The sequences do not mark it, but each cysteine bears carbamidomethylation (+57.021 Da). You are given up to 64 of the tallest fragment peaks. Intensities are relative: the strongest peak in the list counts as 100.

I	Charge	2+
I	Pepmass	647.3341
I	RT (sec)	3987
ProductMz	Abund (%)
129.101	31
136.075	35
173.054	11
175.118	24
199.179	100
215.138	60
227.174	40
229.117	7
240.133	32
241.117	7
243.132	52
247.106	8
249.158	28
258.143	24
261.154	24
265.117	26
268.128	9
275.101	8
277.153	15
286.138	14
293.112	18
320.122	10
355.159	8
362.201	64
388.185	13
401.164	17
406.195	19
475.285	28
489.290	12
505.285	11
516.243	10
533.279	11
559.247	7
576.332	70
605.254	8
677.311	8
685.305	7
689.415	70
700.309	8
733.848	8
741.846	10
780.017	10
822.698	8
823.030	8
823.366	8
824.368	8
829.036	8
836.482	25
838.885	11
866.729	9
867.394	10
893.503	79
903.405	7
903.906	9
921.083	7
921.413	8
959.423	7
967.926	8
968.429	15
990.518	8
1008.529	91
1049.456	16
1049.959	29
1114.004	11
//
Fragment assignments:
mz,ion
129.101,y1-H2O
173.054,b2
258.143,a3
261.154,y3
268.128,b3-H2O
286.138,b3
320.122,int(DGF)
362.201,y4
401.164,b4
475.285,y5
576.332,y6
605.254,b6
689.415,y7
836.482,y8
893.503,y9
990.518,y10-H2O
1008.529,y10
ID: DGLDGFITITGGK
Estimated probability: 99%
Alternative assignments: none found
Mods: none | Chemical formula: C57H92N14O20 | Calculated monoisotopic mass: 1292.6612 Da | Mass error: -5.9 ppm | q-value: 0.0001 | Measured neutral mass: 1292.654 Da | Residues whose order the peaks leave open: D1-G2, G11-K13

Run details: Enzyme used for proteolysis: trypsin. Tandem mass spectra were obtained on Orbitrap Fusion Lumos by means of HCD fragmentation.